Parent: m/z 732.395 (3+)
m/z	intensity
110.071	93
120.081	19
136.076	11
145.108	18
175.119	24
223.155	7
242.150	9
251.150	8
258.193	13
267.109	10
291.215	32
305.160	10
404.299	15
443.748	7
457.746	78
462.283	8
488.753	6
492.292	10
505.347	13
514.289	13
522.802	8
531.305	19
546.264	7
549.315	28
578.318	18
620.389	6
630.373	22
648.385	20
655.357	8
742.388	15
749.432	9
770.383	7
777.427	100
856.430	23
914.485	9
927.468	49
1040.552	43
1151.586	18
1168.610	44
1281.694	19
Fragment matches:
777.427: b6
110.071: immonium H
457.746: b7²⁺
927.468: y8
1168.610: y10
1040.552: y9
549.315: b4
175.119: y1
856.430: y7
630.373: b5-H2O
648.385: b5
1281.694: y11
120.081: immonium F
531.305: b4-H2O
1151.586: y10-NH3
578.318: b9²⁺
145.108: whole tag
742.388: y6
258.193: b1
514.289: b8²⁺
136.076: immonium Y
267.109: internal EH
492.292: y4
305.160: y2-NH3
749.432: a6
242.150: internal LQ
914.485: b7
462.283: b3
251.150: internal HL
655.357: y5
223.155: internal HL-CO
620.389: a5
Top hit: [+144.1021]-LFGSVEHLQLANSYGLFR
Assignment confidence: 99%
Modifications: an iTRAQ 4-plex tag on the N-terminus; Monoisotopic mass: 2194.1657 Da; Share of listed intensity explained: 89%; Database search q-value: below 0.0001; Protein match: Lipase maturation factor 2 (Lmf2, Q8C3X8); Protein's organism: Mus musculus; Neutral mass: 2194.163 Da; Order taken from the database: F2-G3, G15-F17

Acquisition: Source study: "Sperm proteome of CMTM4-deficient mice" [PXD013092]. Source organism: Mus musculus. Recorded for this sample: material: sperm; itraq mix: Cmtm4 knockout and wild type. Protease: trypsin. The mass spectrometer used for acquisition was Q Exactive.